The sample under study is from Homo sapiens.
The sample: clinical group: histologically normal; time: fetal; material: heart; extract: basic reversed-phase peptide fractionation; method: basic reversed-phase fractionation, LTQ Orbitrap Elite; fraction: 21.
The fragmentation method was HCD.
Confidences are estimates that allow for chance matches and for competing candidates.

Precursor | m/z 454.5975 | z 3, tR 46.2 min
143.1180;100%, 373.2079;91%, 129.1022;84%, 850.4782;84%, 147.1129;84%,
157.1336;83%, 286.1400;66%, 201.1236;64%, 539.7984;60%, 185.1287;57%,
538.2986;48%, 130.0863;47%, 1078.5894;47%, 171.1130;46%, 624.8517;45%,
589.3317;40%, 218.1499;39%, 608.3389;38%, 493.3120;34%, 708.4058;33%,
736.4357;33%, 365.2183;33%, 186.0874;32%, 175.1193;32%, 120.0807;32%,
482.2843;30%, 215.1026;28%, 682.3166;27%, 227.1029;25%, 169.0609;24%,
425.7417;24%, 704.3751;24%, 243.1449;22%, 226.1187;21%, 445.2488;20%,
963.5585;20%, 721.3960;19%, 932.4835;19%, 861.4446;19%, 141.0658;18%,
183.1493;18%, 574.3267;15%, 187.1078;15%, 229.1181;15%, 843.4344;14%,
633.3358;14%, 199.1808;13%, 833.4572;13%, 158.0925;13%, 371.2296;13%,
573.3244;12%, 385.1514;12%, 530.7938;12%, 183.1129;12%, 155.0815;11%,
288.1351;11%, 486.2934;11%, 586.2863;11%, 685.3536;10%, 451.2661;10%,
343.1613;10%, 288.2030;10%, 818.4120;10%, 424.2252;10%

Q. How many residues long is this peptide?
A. Its length is 12 residues.

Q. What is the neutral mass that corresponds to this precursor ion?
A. Mass (neutral) 1360.771 Da, computed as (m/z − 1.00728) × 3.

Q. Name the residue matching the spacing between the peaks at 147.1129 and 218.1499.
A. The peaks are 71.0370 apart, matching alanine (A) with residue mass 71.0371.

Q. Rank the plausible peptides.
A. IAVDINKDKFAK (almost certain)

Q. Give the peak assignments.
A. 147.1129 y1 | 218.1499 y2 | 365.2183 y3 | 183.1129 y3^2 | 493.3120 y4 | 608.3389 y5 | 736.4357 y6 | 850.4782 y7 | 425.7417 y7^2 | 963.5585 y8 | 482.2843 y8^2 | 1078.5894 y9 | 539.7984 y9^2 | 589.3317 y10^2 | 624.8517 y11^2 | 185.1287 b2 | 129.1022 y1-H2O | 130.0863 y1-NH3 | 201.1236 y2-NH3 | 833.4572 y7-NH3 | 530.7938 y9-H2O^2 | 157.1336 a2 | 143.1180 internal-AV-CO | 171.1130 internal-AV | 187.1078 internal-VD-CO | 215.1026 internal-VD | 229.1181 internal-DI | 243.1449 internal-NK | 286.1400 internal-AVD | 343.1613 internal-DIN | 120.0807 Imm-F

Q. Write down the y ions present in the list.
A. y1, y2, y3, y4, y5, y6, y7, y8, y9, y10 and y11.

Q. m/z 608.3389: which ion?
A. m/z 608.3389 is due to y5, that is, the last 5 residues (DKFAK), charge 1+.